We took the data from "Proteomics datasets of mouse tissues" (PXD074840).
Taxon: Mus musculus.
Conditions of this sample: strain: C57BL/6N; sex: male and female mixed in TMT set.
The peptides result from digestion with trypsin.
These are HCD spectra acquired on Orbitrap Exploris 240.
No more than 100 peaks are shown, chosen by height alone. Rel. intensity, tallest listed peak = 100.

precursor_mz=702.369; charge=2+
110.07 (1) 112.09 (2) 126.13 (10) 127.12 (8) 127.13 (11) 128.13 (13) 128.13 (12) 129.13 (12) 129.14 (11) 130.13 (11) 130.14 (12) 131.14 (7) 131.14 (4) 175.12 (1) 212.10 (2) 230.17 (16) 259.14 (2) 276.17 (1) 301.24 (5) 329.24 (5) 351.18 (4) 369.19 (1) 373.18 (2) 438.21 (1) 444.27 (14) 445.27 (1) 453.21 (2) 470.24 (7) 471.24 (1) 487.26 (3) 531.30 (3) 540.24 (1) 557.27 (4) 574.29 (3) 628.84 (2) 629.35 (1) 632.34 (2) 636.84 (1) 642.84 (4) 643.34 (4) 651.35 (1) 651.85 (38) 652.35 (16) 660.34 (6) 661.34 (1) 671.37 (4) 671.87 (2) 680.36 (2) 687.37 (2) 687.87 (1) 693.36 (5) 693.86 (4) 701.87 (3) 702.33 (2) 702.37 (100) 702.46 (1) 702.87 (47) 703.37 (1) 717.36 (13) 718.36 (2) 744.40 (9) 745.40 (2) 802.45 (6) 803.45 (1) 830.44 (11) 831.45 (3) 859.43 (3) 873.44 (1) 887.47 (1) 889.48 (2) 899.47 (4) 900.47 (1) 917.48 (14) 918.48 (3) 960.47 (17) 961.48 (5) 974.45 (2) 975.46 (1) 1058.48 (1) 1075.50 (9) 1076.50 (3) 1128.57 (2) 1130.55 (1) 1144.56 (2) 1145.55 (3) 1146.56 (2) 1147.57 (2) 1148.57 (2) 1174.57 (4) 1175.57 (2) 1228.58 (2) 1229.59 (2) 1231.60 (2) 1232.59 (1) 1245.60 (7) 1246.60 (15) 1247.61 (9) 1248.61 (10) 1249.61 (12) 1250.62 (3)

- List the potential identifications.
  - [+229.1629]-VDSEGISPNRT, 99%

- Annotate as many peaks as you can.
  112.09 = imm R-17; 126.13 = reporter; 127.12 = reporter; 127.13 = reporter; 128.13 = reporter; 128.13 = reporter; 129.13 = reporter; 129.14 = reporter; 130.13 = reporter; 130.14 = reporter; 131.14 = reporter; 131.14 = reporter; 212.10 = int PN; 230.17 = whole tag; 259.14 = y2-17; 276.17 = y2; 301.24 = a1; 329.24 = b1; 373.18 = y3-17; 444.27 = b2; 445.27 = b2 isotope; 470.24 = y4-17; 471.24 = y4-17 isotope; 487.26 = y4; 531.30 = b3; 557.27 = y5-17; 574.29 = y5; 632.34 = a4; 642.84 = b10^2; 643.34 = b10^2 isotope; 660.34 = b4; 661.34 = b4 isotope; 693.36 = precursor-18^2; 693.86 = precursor-18^2 isotope; 702.37 = precursor^2; 702.87 = precursor^2 isotope; 703.37 = precursor^2 2nd isotope; 717.36 = b5; 718.36 = b5 isotope; 744.40 = y7; 745.40 = y7 isotope; 802.45 = a6; 803.45 = a6 isotope; 830.44 = b6; 831.45 = b6 isotope; 873.44 = y8; 889.48 = a7; 899.47 = b7-18; 900.47 = b7-18 isotope; 917.48 = b7; 918.48 = b7 isotope; 960.47 = y9; 961.48 = y9 isotope; 1058.48 = y10-17; 1075.50 = y10; 1076.50 = y10 isotope; 1128.57 = b9